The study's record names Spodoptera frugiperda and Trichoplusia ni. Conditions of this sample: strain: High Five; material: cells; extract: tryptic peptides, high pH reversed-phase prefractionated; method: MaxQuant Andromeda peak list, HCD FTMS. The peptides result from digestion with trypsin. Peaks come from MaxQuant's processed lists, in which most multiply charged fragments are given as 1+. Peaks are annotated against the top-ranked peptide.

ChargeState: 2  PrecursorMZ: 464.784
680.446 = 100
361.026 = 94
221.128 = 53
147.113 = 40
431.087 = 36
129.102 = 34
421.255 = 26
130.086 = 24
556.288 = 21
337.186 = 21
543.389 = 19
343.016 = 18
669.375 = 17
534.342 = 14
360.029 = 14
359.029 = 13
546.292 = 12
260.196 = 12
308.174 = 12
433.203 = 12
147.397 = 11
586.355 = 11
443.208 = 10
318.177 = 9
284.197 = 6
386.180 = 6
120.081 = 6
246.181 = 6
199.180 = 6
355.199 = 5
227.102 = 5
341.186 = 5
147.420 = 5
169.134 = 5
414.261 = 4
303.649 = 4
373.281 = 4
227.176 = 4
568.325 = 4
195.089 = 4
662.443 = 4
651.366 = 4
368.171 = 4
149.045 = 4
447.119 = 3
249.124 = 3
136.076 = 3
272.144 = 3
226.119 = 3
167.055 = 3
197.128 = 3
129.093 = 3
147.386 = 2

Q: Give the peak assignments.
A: 120.08: imm(F) | 129.10: y1-18 | 130.09: y1-17 | 147.11: y1 | 195.09: int. HG | 199.18: int. LI-28 | 221.13: a2 | 227.18: int. LI | 249.12: b2 | 260.20: y2 | 284.20: int. GLI | 308.17: int. HGL | 368.17: b3-18 | 373.28: y3 | 386.18: b3 | 414.26: y7(2+) | 421.26: int. HGLI | 443.21: b4 | 543.39: y5 | 556.29: b5 | 651.37: b6-18 | 669.38: b6 | 680.45: y6

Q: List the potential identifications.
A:
#1 TFHGLILK, probability 0.99